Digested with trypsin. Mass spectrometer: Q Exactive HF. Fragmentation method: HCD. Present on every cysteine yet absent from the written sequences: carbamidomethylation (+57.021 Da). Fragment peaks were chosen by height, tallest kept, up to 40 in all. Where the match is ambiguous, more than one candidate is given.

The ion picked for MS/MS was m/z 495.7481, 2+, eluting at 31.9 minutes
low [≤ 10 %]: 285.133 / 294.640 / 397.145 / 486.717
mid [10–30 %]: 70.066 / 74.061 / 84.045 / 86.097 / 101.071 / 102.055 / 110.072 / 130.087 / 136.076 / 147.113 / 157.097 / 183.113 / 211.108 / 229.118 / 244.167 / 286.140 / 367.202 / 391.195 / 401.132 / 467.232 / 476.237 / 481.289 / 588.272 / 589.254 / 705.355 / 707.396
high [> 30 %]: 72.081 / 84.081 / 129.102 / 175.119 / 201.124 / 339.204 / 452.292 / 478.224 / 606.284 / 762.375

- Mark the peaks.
  72.081: immonium V | 84.045: immonium E-H2O | 101.071: immonium Q | 102.055: a1 | 129.102: internal VG-CO | 157.097: internal VG | 175.119: y1 | 201.124: a2 | 211.108: b2-H2O | 229.118: b2 | 286.140: b3 | 294.640: y5-H2O++ | 367.202: b4-H2O | 391.195: y3 | 478.224: y4 | 588.272: y5-H2O | 589.254: y5-NH3 | 606.284: y5 | 705.355: y6 | 762.375: y7

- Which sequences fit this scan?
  {"EVGVQSSER": "99%"}

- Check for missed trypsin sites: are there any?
  No.